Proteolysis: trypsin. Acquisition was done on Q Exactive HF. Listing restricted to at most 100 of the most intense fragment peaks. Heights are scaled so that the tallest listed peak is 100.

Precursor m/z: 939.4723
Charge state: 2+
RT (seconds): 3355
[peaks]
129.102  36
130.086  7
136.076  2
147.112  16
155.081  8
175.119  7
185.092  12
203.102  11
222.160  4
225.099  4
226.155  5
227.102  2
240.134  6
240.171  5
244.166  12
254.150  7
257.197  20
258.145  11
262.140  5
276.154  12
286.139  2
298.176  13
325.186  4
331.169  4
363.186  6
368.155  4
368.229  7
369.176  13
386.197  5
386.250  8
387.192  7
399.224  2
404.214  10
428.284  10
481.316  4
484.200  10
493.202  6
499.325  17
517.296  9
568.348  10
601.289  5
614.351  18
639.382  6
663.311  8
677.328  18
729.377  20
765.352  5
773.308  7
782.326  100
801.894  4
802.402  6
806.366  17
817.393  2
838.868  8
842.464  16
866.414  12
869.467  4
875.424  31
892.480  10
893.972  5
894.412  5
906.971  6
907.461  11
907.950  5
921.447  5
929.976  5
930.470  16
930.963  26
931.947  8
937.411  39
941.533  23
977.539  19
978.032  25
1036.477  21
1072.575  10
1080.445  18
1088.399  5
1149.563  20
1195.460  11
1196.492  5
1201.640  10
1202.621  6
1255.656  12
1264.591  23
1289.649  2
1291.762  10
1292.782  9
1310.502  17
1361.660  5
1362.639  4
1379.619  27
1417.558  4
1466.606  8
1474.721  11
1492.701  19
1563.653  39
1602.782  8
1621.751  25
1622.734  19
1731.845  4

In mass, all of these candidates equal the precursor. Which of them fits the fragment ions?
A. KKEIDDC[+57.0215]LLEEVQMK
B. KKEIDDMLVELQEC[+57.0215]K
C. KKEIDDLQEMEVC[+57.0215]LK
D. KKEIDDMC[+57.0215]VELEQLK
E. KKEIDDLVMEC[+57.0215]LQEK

Answer: E

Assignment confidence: high
Labelled peaks: 147.112: y1; 276.154: y2; 404.214: y3; 517.296: y4; 677.328: y5; 806.366: y6; 937.411: y7; 1036.477: y8; 1149.563: y9; 1264.591: y10; 1379.619: y11; 1492.701: y12; 1621.751: y13; 875.424: y14^2; 257.197: b2; 499.325: b4; 614.351: b5; 729.377: b6; 842.464: b7; 941.533: b8; 1072.575: b9; 1361.660: b11; 1474.721: b12; 1602.782: b13; 801.894: b13^2; 1731.845: b14; 866.414: b14^2; 129.102: y1-H2O; 130.086: y1-NH3; 258.145: y2-H2O; 386.197: y3-H2O; 387.192: y3-NH3; 240.171: b2-NH3; 368.229: b3-H2O; 481.316: b4-H2O; 930.470: precursor-H2O^2; 930.963: precursor-NH3^2; 802.402: b13^2 isotope
Likely also present: TTIPGVDDGEEC[+57.0215]ELTDK (2+), giving 203.102: b2; 262.140: y2; 363.186: y3; 1080.445: y9; 1310.502: y11; 1563.653: y14